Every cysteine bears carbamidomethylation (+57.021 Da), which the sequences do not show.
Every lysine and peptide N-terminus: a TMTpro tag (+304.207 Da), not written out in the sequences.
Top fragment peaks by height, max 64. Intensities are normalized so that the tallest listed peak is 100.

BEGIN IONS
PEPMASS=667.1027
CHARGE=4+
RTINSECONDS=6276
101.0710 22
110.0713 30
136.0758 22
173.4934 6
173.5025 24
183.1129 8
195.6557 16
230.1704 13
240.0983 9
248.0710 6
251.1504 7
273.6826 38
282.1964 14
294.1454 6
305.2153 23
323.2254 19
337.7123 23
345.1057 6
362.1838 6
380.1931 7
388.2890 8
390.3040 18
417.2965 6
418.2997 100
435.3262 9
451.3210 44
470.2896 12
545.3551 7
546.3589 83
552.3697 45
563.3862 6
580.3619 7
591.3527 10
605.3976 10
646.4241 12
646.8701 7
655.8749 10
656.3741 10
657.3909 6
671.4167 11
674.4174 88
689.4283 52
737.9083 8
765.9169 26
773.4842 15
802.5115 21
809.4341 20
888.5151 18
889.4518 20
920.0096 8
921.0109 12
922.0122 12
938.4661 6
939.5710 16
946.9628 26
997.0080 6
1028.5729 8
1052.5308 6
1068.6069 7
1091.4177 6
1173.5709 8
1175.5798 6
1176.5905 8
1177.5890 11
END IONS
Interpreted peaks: 451.3210 (y1 +K), 552.3697 (y2 +T), 689.4283 (y3 +H), 802.5115 (y4 +L), 939.5710 (y5 +H), 470.2896 (y5^2+), 1068.6069 (y6 +E), 591.3527 (y7^2+ +L), 655.8749 (y8^2+ +E), 765.9169 (y10^2+ +GY), 809.4341 (y11^2+ +S), 889.4518 (y12^2+ +C), 946.9628 (y13^2+ +D), 418.2997 (b1 +I), 546.3589 (b2 +Q), 674.4174 (b3 +Q), 773.4842 (b4 +V), 888.5151 (b5 +D), 671.4167 (y3-H2O), 646.8701 (y8-H2O^2+), 657.3909 (b3-NH3), 1175.5798 (b8-NH3), 390.3040 (a1), 646.4241 (a3), 248.0710 (internal CS), 251.1504 (internal HL), 362.1838 (internal LEH-H2O), 380.1931 (internal LEH), 101.0710 (imm(Q)), 110.0713 (imm(H)), 136.0758 (imm(Y)), 305.2153 (whole tag), 656.3741 (y8^2+ 13C), 1176.5905 (b8-NH3 13C), 1177.5890 (b8-NH3 13C2)
Top hit: IQQVDCSGYELEHLHTK
Conf.: confident
PTMs: only the fixed ones; Elemental formula: C104[13C]14H187N27[15N]4O36S; Mass error: -0.4 ppm; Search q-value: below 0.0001; Protein's organism: Mus musculus; Observed mass: 2664.382 Da; Order not shown by the fragments: G8-Y9

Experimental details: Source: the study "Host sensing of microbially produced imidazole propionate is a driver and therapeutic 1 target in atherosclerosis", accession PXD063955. Organism(s): Mus musculus. The protease here was trypsin. Spectra were recorded on Orbitrap Fusion using HCD fragmentation.